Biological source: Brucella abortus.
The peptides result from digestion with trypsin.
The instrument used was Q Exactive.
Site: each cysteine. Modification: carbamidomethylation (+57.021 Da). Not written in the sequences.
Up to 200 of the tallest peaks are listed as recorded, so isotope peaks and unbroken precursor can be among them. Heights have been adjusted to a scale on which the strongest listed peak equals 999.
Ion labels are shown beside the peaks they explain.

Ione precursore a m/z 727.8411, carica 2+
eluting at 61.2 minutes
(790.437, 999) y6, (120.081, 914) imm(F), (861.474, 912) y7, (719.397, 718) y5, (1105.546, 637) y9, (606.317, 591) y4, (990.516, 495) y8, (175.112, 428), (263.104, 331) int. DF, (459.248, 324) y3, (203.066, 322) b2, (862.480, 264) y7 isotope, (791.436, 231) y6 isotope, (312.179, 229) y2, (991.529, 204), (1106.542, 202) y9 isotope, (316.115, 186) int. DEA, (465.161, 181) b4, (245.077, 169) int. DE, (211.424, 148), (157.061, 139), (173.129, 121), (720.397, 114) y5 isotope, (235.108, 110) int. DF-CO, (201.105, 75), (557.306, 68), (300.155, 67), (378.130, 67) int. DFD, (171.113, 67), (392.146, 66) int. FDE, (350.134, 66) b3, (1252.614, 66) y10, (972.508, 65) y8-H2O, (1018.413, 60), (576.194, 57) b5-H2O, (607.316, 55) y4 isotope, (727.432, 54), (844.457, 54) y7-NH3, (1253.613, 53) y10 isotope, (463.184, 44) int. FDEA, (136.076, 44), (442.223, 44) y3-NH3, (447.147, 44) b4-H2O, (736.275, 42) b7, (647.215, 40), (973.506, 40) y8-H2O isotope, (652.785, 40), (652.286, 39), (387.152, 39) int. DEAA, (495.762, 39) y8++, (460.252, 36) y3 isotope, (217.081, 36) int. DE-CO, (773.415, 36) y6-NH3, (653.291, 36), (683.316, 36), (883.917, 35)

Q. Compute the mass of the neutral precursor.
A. 1453.668 Da, found by subtracting 1.00728 from the m/z and multiplying the difference by 2.

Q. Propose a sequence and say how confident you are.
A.
* SDFDEAALFFHR (prob. 99%)

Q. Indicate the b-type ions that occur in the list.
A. b2, b3, b4 and b7.

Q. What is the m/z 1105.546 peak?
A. At m/z 1105.546: y9, corresponding to the last 9 residues (DEAALFFHR), charge 1+.

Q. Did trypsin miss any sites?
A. None present.